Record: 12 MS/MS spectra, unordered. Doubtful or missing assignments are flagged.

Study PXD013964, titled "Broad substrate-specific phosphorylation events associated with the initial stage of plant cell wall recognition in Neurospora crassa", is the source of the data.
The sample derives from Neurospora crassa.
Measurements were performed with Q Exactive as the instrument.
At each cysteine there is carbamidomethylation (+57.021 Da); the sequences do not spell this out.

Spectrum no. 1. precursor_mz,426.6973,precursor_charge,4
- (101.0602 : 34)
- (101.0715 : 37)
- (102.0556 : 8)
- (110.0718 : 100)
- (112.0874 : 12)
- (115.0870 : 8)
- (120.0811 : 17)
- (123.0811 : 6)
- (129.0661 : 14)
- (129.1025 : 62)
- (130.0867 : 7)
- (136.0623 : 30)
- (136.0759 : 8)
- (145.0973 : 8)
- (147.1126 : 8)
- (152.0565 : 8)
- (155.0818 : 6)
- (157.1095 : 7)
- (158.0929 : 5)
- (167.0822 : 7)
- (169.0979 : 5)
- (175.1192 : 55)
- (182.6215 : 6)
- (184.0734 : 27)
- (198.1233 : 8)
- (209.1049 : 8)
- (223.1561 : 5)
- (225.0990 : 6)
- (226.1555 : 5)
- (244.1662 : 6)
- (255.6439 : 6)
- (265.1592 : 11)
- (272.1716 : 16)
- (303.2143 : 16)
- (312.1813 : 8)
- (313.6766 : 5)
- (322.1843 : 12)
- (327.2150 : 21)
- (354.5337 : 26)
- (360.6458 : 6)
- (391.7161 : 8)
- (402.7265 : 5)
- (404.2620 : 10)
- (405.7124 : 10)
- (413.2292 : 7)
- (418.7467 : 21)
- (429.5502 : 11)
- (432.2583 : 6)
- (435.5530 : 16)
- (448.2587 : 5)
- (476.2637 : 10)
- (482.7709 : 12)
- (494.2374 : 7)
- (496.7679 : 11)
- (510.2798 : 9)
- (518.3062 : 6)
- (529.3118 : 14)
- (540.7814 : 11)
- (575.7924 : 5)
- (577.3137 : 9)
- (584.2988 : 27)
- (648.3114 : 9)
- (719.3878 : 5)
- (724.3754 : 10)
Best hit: not identified

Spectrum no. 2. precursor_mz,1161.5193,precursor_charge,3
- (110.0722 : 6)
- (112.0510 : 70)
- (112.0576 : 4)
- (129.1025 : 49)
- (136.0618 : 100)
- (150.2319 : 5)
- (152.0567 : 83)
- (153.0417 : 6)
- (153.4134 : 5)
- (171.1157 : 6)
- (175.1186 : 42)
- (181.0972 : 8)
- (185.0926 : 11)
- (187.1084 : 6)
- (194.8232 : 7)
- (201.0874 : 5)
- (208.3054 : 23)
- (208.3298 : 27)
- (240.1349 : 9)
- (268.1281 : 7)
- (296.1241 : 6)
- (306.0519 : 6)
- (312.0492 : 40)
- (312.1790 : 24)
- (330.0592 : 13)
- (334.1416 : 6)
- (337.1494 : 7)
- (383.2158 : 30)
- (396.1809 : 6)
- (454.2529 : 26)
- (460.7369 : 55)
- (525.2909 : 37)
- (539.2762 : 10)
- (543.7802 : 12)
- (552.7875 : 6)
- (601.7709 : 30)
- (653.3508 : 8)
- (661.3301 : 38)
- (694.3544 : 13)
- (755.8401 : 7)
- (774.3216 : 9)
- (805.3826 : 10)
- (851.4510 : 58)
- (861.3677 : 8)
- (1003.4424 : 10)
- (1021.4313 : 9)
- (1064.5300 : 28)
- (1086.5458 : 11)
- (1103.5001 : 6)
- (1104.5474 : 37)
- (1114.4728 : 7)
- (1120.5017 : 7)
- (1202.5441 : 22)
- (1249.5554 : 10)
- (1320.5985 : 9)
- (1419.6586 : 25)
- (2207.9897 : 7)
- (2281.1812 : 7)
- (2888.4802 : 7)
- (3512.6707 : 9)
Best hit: no reliable match

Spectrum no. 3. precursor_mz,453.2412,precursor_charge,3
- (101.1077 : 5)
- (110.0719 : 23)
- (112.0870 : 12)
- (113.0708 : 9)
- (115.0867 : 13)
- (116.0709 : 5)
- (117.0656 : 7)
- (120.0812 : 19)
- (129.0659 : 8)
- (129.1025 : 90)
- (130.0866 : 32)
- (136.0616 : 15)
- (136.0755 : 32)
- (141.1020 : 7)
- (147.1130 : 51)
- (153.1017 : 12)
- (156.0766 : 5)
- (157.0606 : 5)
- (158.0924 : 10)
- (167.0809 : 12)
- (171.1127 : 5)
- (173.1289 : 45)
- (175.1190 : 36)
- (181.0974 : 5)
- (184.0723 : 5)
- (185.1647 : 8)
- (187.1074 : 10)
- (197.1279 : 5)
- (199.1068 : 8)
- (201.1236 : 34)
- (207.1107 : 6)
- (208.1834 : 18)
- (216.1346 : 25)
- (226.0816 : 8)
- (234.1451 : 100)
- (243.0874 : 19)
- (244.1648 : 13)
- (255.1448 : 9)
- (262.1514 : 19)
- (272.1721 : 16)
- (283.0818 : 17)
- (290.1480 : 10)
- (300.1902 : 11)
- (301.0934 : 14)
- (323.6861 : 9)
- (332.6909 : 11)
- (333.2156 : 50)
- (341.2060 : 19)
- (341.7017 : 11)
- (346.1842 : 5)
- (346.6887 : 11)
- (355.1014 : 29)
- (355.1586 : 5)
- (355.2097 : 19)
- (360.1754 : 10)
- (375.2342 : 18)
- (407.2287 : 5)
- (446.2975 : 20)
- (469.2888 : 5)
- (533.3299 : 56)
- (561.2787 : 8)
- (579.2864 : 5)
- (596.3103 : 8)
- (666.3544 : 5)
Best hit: KKNSSS(ph)LSLVSK (0.35); or KKNSS(ph)SLSLVSK (0.30); or KKNS(ph)SSLSLVSK (0.25)
Positional isomers that this scan does not fully resolve.
Peaks accounted for (best match): a1 = 101.1077; b2^2 = 129.1025; y1-NH3 = 130.0866; y1 = 147.1130; y2-H2O = 216.1346; y2 = 234.1451; internal-SLV = 300.1902; y3 = 333.2156; y4 = 446.2975; y5 = 533.3299

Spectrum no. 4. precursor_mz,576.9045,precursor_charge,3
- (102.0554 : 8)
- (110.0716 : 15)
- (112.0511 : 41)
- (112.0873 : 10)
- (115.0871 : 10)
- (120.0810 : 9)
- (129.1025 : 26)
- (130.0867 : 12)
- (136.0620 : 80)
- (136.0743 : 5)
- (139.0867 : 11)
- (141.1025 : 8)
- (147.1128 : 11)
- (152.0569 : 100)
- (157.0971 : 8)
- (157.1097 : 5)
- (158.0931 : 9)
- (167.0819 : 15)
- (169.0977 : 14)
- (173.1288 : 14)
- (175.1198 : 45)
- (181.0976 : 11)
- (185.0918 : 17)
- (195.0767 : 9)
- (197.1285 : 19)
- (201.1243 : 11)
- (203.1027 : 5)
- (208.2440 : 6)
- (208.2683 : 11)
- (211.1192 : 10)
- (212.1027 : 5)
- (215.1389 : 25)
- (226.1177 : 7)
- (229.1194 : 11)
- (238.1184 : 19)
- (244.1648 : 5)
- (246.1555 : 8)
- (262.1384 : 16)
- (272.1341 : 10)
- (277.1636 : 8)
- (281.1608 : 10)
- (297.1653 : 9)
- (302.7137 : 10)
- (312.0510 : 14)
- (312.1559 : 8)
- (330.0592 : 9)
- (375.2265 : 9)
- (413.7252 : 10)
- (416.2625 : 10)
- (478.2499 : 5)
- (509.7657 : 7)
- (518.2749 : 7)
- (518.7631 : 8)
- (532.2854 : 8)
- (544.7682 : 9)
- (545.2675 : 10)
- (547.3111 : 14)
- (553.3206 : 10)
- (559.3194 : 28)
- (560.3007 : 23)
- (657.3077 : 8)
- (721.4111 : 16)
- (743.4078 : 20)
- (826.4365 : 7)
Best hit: no reliable match

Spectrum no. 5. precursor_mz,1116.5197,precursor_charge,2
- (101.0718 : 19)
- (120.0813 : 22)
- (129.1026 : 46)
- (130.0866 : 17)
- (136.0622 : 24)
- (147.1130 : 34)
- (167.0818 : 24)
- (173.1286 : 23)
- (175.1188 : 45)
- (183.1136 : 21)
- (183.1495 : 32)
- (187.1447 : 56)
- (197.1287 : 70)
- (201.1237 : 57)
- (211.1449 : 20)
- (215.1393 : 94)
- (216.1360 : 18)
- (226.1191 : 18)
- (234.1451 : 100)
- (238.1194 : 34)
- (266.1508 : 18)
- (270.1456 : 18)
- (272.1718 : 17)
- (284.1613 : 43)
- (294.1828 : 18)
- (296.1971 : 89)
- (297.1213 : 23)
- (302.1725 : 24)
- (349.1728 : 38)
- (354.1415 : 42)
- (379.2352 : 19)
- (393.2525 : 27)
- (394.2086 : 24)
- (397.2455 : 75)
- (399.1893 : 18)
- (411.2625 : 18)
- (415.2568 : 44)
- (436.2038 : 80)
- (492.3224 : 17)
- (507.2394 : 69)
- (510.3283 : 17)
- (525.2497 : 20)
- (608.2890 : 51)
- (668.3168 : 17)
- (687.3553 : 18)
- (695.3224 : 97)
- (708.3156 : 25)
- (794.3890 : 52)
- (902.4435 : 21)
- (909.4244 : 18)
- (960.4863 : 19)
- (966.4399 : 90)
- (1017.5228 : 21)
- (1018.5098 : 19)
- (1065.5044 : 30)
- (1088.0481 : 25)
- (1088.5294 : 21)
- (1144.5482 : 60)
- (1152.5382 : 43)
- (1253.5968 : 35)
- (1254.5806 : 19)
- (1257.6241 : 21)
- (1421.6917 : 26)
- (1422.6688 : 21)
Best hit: not identified

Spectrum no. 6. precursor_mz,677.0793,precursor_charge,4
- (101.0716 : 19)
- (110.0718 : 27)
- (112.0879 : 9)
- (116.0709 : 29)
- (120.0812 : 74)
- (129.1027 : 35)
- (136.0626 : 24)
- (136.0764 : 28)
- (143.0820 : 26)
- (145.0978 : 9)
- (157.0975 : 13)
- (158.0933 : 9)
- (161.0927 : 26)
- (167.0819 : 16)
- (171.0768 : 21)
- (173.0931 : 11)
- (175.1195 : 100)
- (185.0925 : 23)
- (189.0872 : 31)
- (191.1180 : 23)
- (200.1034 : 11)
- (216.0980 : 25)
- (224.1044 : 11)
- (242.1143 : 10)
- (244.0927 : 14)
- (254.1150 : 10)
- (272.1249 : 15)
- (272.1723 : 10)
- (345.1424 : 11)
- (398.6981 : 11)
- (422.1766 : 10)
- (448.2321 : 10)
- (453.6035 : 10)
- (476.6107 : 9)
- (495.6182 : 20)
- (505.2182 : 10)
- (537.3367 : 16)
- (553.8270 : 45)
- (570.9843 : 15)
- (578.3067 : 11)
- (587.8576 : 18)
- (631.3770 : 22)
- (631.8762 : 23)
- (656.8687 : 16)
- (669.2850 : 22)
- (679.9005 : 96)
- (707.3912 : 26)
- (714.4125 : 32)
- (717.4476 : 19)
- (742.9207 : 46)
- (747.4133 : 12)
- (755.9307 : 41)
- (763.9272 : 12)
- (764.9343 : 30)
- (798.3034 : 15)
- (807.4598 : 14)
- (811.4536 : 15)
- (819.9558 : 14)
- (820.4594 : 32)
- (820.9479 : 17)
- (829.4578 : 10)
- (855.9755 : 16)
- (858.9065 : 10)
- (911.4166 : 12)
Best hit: unidentified

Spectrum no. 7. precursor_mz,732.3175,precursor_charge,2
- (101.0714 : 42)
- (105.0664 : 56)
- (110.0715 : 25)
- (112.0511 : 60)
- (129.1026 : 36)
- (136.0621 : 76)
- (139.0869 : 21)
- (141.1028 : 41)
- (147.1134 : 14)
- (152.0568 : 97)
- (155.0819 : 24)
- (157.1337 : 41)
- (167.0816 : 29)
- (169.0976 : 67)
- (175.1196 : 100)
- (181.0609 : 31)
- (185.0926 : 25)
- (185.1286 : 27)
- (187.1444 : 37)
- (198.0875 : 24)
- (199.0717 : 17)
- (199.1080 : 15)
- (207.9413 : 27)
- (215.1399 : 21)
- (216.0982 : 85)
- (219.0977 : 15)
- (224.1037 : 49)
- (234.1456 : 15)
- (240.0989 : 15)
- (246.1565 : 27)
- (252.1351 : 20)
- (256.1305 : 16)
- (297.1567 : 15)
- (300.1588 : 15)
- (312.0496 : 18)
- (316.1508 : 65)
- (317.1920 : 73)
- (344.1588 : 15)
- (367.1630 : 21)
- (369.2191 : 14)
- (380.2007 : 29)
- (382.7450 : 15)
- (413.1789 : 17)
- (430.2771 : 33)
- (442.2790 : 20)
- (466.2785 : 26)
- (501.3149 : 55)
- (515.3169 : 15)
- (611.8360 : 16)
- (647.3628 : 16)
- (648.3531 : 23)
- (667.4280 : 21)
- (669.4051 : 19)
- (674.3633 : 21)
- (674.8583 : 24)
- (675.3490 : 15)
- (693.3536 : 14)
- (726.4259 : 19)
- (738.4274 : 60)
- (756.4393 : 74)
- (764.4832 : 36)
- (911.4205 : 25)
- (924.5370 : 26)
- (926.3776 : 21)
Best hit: SQQS(ph)VSS(ph)VAIAAR (0.85); or SQQS(ph)VS(ph)SVAIAAR (0.10)
Positional isomers that this scan does not fully resolve.
Peaks accounted for (best match): imm. Q = 101.0714; y1 = 175.1196; b2-H2O = 198.0875; b2-NH3 = 199.0717; b2 = 216.0982; y2 = 246.1565; y3 = 317.1920; b3 = 344.1588; b4-H3PO4 = 413.1789; y4 = 430.2771; y5 = 501.3149; y7-H3PO4 = 669.4051; y8-H3PO4 = 756.4393

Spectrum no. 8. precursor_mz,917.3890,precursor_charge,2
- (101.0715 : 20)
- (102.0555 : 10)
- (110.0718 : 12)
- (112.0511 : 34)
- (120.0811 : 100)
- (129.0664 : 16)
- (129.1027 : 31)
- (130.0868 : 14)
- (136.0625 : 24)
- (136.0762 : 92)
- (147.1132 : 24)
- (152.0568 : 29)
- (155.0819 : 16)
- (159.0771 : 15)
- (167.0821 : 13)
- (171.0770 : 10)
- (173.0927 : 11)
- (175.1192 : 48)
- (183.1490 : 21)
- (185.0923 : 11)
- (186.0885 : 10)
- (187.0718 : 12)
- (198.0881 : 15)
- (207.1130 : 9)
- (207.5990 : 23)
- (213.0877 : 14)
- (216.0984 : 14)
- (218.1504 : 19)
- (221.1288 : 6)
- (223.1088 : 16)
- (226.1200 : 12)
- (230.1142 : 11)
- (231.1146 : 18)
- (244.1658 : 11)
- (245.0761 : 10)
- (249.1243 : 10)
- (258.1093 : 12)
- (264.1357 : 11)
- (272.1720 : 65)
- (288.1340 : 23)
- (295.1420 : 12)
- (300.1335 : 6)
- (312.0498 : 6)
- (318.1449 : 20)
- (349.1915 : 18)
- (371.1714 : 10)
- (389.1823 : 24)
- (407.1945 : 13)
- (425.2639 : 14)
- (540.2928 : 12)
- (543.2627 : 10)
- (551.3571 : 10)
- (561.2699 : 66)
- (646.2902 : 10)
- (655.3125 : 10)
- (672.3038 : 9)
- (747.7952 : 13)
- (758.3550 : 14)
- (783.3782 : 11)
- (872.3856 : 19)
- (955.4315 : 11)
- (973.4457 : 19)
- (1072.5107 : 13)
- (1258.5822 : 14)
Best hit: ASFTAGEVTNS(ph)QPDMAK (0.95)
Peaks accounted for: imm. Q = 101.0715; imm. E = 102.0555; imm. F = 120.0811; y1-H2O = 129.1027; y1-NH3 = 130.0868; y1 = 147.1132; b2 = 159.0771; y2 = 218.1504; internal-TAG = 230.1142; internal-AGE = 258.1093; b3-H2O = 288.1340; y3 = 349.1915; b4-H2O = 389.1823; b4 = 407.1945; y5-H2O = 543.2627; y5 = 561.2699; b7-H2O = 646.2902; y6-NH3 = 672.3038; y7-H3PO4 = 758.3550; y9-H3PO4 = 973.4457; y10-H3PO4 = 1072.5107; y12-H3PO4 = 1258.5822

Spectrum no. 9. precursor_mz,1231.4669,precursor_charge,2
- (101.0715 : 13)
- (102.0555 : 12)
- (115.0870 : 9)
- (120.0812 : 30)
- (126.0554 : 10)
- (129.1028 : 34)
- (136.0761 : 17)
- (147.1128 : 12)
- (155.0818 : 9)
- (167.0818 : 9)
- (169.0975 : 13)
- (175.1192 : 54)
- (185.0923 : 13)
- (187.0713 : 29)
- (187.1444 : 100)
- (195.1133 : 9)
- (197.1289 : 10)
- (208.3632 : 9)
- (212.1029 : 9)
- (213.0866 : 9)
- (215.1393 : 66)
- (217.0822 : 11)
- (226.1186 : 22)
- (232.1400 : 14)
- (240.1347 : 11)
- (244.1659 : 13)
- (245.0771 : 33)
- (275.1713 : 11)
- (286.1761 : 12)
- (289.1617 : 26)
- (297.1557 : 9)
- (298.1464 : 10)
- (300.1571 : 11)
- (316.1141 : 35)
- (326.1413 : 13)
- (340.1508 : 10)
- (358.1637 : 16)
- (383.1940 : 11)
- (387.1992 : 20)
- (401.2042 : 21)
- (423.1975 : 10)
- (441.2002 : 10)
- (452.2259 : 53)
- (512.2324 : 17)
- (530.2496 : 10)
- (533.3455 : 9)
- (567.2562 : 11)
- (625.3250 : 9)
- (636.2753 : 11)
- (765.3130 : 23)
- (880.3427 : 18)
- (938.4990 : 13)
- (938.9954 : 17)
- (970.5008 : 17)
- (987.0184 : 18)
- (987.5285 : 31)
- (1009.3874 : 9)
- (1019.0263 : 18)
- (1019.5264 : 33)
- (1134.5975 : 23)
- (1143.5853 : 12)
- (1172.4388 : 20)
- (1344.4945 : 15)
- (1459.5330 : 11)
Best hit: TLADELDFDGDYEDES(ph)DYGGR (0.99)
Peaks accounted for: imm. E = 102.0555; imm. F = 120.0812; imm. Y = 136.0761; y1 = 175.1192; internal-AD = 187.0713; a2 = 187.1444; b2-H2O = 197.1289; b2 = 215.1393; internal-DE-CO = 217.0822; y2 = 232.1400; internal-DE = 245.0771; b3 = 286.1761; y3 = 289.1617; internal-LAD = 300.1571; internal-ADE = 316.1141; internal-DEL-H2O = 340.1508; internal-DEL = 358.1637; b4-H2O = 383.1940; b4 = 401.2042; y4 = 452.2259; b5-H2O = 512.2324; b5 = 530.2496; y5 = 567.2562; b6-H2O = 625.3250; y6-H3PO4 = 636.2753; y7-H3PO4 = 765.3130; y8-H3PO4 = 880.3427; y9-H3PO4 = 1009.3874; y12-H3PO4 = 1344.4945; y13-H3PO4 = 1459.5330

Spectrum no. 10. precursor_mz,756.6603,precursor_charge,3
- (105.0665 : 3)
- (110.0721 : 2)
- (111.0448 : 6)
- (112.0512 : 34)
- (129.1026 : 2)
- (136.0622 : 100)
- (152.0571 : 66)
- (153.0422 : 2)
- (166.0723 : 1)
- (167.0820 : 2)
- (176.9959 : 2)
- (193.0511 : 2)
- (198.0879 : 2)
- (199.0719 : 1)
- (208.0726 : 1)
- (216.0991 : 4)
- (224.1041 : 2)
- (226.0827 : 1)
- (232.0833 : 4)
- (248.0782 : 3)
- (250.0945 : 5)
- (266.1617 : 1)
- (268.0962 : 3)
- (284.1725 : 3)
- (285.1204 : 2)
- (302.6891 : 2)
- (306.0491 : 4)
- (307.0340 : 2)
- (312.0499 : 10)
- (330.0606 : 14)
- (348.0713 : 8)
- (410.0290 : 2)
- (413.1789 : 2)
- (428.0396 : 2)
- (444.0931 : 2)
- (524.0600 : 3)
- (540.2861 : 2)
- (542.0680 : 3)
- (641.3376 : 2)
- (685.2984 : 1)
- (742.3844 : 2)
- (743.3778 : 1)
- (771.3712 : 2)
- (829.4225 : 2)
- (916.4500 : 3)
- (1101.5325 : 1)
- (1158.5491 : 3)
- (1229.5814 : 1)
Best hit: unidentified

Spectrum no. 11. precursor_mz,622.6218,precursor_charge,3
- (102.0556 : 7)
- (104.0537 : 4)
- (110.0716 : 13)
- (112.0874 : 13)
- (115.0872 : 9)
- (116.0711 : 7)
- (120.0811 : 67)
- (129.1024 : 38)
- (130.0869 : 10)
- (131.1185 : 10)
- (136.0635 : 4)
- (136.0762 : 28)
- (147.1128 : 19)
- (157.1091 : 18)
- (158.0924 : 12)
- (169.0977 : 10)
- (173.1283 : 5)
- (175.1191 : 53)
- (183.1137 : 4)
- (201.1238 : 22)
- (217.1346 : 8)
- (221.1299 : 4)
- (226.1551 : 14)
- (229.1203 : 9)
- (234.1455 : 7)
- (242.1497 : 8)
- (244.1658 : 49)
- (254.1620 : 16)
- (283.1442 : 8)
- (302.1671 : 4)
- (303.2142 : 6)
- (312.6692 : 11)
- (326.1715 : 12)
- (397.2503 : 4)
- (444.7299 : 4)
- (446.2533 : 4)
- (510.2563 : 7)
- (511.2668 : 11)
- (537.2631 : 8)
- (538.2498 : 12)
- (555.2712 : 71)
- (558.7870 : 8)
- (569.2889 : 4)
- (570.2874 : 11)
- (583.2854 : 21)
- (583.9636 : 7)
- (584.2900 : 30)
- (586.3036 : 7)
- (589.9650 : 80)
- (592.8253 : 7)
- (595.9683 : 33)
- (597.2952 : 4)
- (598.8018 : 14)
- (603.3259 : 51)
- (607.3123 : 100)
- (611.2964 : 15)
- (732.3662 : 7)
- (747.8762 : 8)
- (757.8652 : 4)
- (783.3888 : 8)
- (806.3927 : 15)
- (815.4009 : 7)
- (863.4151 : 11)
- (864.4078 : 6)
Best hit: RPSMT(ph)PPRMEPPYAR (0.80); or RPS(ph)MTPPRMEPPYAR (0.15)
Positional isomers that this scan does not fully resolve.
Peaks accounted for (best match): imm. E = 102.0556; imm. M = 104.0537; imm. R-NH3 = 112.0874; imm. Y = 136.0762; y1-H2O = 157.1091; y1-NH3 = 158.0924; y1 = 175.1191; b2 = 254.1620; y5^2 = 302.1671; y8^2 = 510.2563; b5-H3PO4 = 555.2712; y9^2 = 558.7870; b10-H3PO4^2 = 583.2854; y5-NH3 = 586.3036; p-H3PO4^3 = 589.9650; y10-NH3^2 = 598.8018; y5 = 603.3259; y10^2 = 607.3123; internal-PPRME = 611.2964; y6 = 732.3662; y13-H3PO4^2 = 757.8652; y14-H3PO4^2 = 806.3927; y7 = 863.4151; y7 isotope = 864.4078

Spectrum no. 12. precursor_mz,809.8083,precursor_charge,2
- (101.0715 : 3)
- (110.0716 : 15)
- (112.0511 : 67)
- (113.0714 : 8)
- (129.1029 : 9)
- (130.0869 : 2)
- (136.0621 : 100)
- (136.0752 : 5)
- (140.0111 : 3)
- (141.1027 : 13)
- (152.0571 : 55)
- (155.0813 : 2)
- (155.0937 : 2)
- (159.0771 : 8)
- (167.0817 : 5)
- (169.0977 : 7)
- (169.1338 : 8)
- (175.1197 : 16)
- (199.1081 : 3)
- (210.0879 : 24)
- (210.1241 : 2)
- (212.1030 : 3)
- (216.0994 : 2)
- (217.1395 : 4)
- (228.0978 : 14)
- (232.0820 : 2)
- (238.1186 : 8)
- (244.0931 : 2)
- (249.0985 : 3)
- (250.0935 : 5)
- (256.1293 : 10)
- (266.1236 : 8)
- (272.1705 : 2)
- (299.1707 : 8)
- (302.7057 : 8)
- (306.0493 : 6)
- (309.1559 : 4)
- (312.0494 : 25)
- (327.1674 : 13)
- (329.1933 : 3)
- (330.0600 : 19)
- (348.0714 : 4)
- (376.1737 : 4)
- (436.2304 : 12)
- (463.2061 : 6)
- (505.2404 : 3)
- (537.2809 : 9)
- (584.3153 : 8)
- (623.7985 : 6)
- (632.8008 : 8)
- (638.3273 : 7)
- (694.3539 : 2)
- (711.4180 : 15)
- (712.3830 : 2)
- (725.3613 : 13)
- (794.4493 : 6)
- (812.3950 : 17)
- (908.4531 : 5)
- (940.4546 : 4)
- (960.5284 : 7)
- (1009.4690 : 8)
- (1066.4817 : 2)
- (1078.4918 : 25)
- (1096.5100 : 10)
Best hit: ASS(ph)VSS(ph)QSSTTGGFR (0.85); or ASS(ph)VS(ph)SQSSTTGGFR (0.05)
Positional isomers that this scan does not fully resolve.
Peaks accounted for (best match): imm. Q = 101.0715; b2 = 159.0771; y1 = 175.1197; b3-H3PO4 = 228.0978; b4-H3PO4 = 327.1674; y4 = 436.2304; y10-H3PO4^2 = 505.2404; y5 = 537.2809; y6 = 638.3273; y7 = 725.3613; y8 = 812.3950; y9 = 940.4546; y10-H3PO4 = 1009.4690; y11-H3PO4 = 1096.5100